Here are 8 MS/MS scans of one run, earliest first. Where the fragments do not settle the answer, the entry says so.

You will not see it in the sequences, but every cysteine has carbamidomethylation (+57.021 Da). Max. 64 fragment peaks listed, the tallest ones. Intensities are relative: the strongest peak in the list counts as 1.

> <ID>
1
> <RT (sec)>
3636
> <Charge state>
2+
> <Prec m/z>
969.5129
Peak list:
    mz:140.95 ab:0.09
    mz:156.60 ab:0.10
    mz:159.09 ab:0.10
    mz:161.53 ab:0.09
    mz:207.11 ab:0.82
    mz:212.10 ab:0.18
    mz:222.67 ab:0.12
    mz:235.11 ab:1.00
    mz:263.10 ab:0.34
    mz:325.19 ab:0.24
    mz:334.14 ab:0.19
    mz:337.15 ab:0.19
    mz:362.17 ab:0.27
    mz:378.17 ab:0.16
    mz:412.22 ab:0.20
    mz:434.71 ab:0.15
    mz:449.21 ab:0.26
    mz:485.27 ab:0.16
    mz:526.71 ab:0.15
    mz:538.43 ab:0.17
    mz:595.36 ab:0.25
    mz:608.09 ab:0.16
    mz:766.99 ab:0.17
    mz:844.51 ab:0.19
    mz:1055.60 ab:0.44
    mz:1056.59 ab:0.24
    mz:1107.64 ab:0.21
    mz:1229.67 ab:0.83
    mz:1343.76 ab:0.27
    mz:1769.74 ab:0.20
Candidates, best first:
#1 AYVDFLSSPNLVEEVKK (0.90)
Chemical formula: C89H140N20O28
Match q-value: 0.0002
Measured neutral mass: 1937.011 Da
Peak assignments: 235.11 -> b2+ | 1229.67 -> y11+ | 207.11 -> a2+ | 1055.60 -> y9+ | 263.10 -> internal DF | 362.17 -> internal VDF | 449.21 -> b4+ | 325.19 -> internal PNL | 412.22 -> internal SPNL | 844.51 -> y7+ | 212.10 -> internal PN

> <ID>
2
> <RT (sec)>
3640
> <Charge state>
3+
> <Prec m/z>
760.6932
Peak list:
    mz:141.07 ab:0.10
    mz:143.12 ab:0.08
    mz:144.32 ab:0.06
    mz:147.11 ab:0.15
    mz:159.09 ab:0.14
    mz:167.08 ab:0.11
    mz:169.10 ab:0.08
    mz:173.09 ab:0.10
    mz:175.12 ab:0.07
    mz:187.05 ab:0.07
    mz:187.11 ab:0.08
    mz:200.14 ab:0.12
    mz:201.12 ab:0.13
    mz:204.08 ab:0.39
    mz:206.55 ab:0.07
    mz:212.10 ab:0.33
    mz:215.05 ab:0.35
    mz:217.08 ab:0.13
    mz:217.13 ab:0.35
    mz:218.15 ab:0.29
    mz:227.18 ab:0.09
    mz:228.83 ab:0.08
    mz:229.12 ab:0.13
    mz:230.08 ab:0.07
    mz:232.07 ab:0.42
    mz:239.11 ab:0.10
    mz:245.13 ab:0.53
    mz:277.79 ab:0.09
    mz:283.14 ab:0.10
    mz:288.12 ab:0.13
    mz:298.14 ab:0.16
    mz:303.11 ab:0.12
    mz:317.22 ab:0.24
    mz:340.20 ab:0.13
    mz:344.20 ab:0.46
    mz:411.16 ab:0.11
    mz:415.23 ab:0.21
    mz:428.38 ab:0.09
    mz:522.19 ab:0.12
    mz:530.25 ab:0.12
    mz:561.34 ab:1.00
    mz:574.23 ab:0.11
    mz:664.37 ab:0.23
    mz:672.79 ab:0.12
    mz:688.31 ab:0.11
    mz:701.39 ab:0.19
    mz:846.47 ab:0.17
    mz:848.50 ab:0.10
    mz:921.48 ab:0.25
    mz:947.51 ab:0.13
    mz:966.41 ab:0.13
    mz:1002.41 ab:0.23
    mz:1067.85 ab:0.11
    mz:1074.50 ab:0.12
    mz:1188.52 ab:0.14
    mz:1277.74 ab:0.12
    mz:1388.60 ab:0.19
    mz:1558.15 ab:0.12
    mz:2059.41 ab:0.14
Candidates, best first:
#1 ACAEN(+0.98)GTHYLDVTGEVPFVAK at M+1 (0.90)
Chemical formula: C100H151N25O34S
Measured neutral mass: 2279.058 Da (M+1 peak)
Peak assignments: 561.34 -> y5+ | 344.20 -> internal VPF | 232.07 -> b2+ | 204.08 -> a2+ | 218.15 -> y2+ | 317.22 -> y3+ | 415.23 -> internal PFVA | 846.47 -> y8+ | 147.11 -> y1+ | 947.51 -> y9+ | 288.12 -> internal TGE | 201.12 -> y2-NH3+ | 303.11 -> b3+ | 200.14 -> y2-H2O+ | 411.16 -> internal N(+0.98)GTH

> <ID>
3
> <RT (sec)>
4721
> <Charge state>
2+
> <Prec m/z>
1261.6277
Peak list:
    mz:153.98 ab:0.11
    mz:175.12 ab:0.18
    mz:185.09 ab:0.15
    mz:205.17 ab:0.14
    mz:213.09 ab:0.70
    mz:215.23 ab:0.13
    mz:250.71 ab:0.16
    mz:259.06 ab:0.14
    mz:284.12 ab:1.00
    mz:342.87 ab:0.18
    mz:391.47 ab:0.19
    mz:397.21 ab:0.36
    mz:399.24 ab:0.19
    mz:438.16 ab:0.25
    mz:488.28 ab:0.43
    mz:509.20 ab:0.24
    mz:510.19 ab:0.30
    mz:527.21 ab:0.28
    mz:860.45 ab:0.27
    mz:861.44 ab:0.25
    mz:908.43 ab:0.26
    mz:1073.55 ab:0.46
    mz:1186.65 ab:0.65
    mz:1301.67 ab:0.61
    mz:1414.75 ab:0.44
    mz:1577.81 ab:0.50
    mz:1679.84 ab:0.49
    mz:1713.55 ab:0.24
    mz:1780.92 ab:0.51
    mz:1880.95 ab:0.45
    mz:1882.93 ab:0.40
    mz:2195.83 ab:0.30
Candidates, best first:
#1 ENPDAITTTYIDINVGVTDEIAR at M+2 (0.90)
Chemical formula: C108H174N28O41
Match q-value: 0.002
Measured neutral mass: 2521.241 Da (M+2 peak)
Peak assignments: 284.12 -> internal PDA | 213.09 -> internal PD | 1186.65 -> y11+ | 1301.67 -> y12+ | 1577.81 -> y14+ | 1073.55 -> y10+ | 1880.95 -> y17+ | 1414.75 -> y13+ | 488.28 -> y4+ | 397.21 -> internal PDAI | 510.19 -> b5-NH3+ | 527.21 -> b5+ | 860.45 -> y8+ | 438.16 -> b4-H2O+ | 509.20 -> b5-H2O+ | 175.12 -> y1+ | 185.09 -> internal PD-CO

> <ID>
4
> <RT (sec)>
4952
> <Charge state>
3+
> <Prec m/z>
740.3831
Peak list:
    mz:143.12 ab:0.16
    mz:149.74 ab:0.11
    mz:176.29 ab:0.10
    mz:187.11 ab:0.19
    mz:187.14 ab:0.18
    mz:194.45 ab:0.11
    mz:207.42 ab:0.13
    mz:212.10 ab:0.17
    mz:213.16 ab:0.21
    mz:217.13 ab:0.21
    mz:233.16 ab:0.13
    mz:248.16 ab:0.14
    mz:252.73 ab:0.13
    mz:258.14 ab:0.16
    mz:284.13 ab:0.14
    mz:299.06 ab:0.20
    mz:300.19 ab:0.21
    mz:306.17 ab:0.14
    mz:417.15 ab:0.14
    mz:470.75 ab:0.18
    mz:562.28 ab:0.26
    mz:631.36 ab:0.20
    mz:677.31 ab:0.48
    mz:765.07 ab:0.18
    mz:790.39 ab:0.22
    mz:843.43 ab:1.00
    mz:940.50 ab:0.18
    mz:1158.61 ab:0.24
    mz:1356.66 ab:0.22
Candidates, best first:
#1 DVFRLPDPFAVATIN(+0.98)GEQTK (0.80)
Measured neutral mass: 2218.127 Da
Peak assignments: 843.43 -> b7+ | 677.31 -> y6+ | 562.28 -> y5+ | 1158.61 -> b10+ | 790.39 -> y7+ | 631.36 -> b5+ | 187.11 -> a2+ | 940.50 -> b8+ | 470.75 -> b8++ | 248.16 -> y2+

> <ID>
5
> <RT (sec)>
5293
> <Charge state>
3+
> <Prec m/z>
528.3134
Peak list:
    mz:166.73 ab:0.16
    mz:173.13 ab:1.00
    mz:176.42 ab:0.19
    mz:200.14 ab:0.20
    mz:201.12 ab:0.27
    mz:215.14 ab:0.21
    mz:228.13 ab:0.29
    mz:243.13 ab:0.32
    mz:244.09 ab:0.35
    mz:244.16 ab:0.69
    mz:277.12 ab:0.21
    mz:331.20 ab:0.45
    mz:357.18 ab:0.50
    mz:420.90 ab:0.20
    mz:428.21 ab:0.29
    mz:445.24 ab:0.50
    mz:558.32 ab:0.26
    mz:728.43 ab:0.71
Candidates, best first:
#1 SILENIALGLINSPK at M+1 (0.90)
Chemical formula: C71H124N18O22
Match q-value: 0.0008
Measured neutral mass: 1581.918 Da (M+1 peak)
Peak assignments: 173.13 -> a2+ | 728.43 -> y7+ | 244.16 -> y2+ | 445.24 -> y4+ | 357.18 -> internal LEN | 331.20 -> y3+ | 244.09 -> internal EN | 243.13 -> internal LE | 228.13 -> internal NI | 428.21 -> y4-NH3+ | 201.12 -> b2+ | 558.32 -> y5+ | 215.14 -> internal LE-CO | 200.14 -> internal NI-CO

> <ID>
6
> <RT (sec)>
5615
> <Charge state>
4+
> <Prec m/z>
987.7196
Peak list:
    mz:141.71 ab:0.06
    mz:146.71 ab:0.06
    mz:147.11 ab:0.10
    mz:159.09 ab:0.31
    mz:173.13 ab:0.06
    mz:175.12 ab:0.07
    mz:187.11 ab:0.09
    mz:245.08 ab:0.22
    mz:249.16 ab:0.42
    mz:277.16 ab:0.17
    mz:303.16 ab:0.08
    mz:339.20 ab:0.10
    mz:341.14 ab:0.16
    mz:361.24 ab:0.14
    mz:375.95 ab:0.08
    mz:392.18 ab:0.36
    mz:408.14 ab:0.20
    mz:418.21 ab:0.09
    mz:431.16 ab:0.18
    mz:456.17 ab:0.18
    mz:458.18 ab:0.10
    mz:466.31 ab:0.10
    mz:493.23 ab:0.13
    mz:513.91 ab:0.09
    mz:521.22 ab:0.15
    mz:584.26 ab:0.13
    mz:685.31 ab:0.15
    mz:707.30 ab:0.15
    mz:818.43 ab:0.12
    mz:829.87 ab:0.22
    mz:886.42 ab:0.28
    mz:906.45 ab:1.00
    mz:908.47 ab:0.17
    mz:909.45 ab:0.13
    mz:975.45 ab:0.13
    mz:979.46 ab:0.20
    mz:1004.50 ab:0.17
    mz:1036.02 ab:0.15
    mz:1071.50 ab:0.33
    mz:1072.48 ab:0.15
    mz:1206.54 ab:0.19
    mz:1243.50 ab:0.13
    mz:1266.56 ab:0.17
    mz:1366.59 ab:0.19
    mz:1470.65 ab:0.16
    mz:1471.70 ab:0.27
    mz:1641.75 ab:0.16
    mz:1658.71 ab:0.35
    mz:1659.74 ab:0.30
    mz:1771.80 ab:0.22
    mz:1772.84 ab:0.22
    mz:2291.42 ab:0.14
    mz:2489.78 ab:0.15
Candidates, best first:
#1 LYDEWPAGDDKTSLADVLSVIGMTYSDEDRQDTLK at M+1 (0.90)
Chemical formula: C171H264N42O63S
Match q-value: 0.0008
Measured neutral mass: 3946.849 Da (M+1 peak)
Peak assignments: 249.16 -> a2+ | 392.18 -> b3+ | 1658.71 -> y14+ | 159.09 -> Imm-W | 886.42 -> y15++ | 829.87 -> y14++ | 1771.80 -> y15+ | 979.46 -> y17++ | 408.14 -> internal YDE | 1206.54 -> y10+ | 456.17 -> internal PAGDD | 431.16 -> internal DEW | 1004.50 -> y8+ | 277.16 -> b2+ | 1470.65 -> y12+ | 341.14 -> internal PAGD | 707.30 -> b5+ | 521.22 -> b4+ | 1036.02 -> y18++ | 685.31 -> y11++ | 361.24 -> y3+ | 584.26 -> internal PAGDDK | 147.11 -> y1+

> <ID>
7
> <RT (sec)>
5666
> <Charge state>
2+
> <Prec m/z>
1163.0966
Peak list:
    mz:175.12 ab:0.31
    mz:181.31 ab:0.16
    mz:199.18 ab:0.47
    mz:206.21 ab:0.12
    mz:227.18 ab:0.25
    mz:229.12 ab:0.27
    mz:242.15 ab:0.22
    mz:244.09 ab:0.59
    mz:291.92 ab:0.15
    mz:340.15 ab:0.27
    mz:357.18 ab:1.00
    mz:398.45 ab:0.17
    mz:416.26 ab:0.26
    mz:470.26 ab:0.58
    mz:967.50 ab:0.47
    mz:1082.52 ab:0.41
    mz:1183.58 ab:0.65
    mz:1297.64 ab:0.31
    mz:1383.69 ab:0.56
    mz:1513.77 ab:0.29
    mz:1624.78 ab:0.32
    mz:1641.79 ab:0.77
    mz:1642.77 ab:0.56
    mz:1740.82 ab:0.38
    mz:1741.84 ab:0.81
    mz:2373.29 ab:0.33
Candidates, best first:
#1 ILQDIVEESLTDEQFFGLAR at M+2 (0.99)
Chemical formula: C104H163N25O35
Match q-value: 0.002
Measured neutral mass: 2324.179 Da (M+2 peak)
Peak assignments: 357.18 -> internal LQD | 1641.79 -> y14+ | 1183.58 -> y10+ | 244.09 -> internal QD | 470.26 -> b4+ | 1383.69 -> y12+ | 199.18 -> a2+ | 967.50 -> y8+ | 1082.52 -> y9+ | 1740.82 -> y15+ | 1624.78 -> y14-NH3+ | 175.12 -> y1+ | 229.12 -> internal DI | 416.26 -> y4+ | 227.18 -> b2+ | 242.15 -> internal LQ

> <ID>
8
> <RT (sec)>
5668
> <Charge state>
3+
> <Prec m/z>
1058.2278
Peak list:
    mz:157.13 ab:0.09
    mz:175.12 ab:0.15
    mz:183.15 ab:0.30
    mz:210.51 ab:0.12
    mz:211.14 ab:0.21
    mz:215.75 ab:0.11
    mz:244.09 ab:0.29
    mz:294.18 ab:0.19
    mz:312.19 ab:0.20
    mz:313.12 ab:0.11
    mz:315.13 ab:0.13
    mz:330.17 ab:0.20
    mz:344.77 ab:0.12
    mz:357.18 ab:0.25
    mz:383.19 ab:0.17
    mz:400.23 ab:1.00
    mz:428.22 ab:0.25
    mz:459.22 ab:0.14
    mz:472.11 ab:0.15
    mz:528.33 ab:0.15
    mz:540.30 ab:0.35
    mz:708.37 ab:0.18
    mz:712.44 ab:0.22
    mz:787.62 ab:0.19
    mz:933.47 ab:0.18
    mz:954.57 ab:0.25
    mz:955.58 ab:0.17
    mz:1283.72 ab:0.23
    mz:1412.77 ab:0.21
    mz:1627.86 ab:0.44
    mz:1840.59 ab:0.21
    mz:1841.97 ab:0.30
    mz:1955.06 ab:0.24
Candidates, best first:
#1 LADGALFSMPITLDVSQETIDELALKPGAR at M+1 (0.90)
Chemical formula: C140H231N35O46S
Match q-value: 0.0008
Measured neutral mass: 3171.662 Da (M+1 peak)
Peak assignments: 400.23 -> y4+ | 1627.86 -> y15+ | 540.30 -> internal PITLD | 183.15 -> internal PI-CO | 1841.97 -> y17+ | 244.09 -> internal ADG | 954.57 -> y9+ | 428.22 -> b5+ | 357.18 -> b4+ | 1955.06 -> y18+ | 1283.72 -> y12+ | 712.44 -> y7+ | 1412.77 -> y13+ | 211.14 -> internal PI | 312.19 -> internal PIT | 330.17 -> internal TLD | 294.18 -> internal PIT-H2O | 528.33 -> y5+ | 175.12 -> y1+ | 315.13 -> internal ADGA | 157.13 -> a2+

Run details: The analysed material came from Madurella mycetomatis. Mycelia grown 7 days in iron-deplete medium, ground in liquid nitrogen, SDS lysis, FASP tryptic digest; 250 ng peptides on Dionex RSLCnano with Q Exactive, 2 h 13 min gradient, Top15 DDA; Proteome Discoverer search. Proteins were proteolysed with trypsin. Spectra were acquired by HCD fragmentation; the instrument was Q Exactive.